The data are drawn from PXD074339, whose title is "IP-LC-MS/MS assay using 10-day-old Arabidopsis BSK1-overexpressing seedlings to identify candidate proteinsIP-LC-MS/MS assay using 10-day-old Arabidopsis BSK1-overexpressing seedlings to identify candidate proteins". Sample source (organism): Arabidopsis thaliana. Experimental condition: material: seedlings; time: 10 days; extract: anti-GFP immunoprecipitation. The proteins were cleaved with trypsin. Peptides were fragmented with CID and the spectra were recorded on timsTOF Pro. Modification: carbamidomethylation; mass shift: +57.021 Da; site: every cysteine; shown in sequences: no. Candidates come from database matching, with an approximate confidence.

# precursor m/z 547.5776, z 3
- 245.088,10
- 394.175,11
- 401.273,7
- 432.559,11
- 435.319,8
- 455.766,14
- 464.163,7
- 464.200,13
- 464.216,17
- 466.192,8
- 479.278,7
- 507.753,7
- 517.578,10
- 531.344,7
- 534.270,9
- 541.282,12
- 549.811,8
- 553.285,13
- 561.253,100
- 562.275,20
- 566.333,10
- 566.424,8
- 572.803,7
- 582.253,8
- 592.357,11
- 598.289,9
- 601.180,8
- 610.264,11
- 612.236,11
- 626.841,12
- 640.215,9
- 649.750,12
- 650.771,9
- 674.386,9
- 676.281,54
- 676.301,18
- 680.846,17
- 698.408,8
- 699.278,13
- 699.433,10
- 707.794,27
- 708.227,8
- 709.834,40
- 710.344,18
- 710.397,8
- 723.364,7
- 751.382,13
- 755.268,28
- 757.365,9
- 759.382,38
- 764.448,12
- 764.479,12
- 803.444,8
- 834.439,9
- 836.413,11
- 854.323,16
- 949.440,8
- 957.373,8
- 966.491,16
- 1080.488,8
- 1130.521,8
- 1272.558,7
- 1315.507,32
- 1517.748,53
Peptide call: IIVHEEDEDPCER - 50%; LIVHEEDEDPCER - 50%
The I/L forms fit the peaks equally well.
Precursor neutral mass: 1639.711 Da
Interpreted peaks under the best match: 561.25 -> y4, 676.28 -> y5, 1315.51 -> y10, 707.79 -> y11^2, 699.28 -> y11-NH3^2, 464.20 -> y3, 649.75 -> y10-NH3^2, 592.36 -> b5, 1080.49 -> b9